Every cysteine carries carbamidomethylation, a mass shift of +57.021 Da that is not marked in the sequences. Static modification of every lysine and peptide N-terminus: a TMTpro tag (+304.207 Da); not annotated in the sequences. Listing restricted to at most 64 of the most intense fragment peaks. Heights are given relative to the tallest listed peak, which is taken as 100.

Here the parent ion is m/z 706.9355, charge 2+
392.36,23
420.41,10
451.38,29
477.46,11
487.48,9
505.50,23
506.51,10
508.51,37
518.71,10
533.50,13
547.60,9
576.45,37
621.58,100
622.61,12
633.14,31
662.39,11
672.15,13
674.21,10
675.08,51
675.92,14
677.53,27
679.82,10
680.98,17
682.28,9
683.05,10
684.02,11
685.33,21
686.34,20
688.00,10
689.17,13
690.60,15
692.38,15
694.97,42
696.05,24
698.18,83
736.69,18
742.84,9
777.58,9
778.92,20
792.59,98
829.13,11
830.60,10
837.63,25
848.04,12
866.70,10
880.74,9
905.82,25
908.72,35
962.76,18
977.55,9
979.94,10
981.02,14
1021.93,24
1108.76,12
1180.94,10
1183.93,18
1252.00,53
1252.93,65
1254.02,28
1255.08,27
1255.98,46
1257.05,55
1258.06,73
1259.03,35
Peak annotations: 451.38 [y1 +K], 508.51 [y2 +G], 621.58 [y3 +L], 736.69 [y4 +D], 837.63 [y5 +T], 908.72 [y6 +A], 392.36 [b1 +S], 505.50 [b2 +I], 576.45 [b3 +A], 677.53 [b4 +T], 792.59 [b5 +D], 962.76 [b7 +LG], 487.48 [b2-H2O], 477.46 [a2], 698.18 [precursor-H2O 2+], 506.51 [b2 isotope], 622.61 [y3 isotope]
Candidate: SIATDLGK
Conf.: very high
Monoisotopic mass: 1411.8532 Da
Mass error: +2.3 ppm
Cleavages seen: 7 of 7
Source protein: Protein NPAT (NPAT, Q14207)
Order not fixed by the main ion series: none

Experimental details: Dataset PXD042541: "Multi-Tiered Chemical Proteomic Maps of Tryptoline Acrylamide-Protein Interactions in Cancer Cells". Taxon: Homo sapiens. Protease for the digest: trypsin. The method of fragmentation was CID. Fragments were measured at unit resolution, so match them within 0.5 m/z.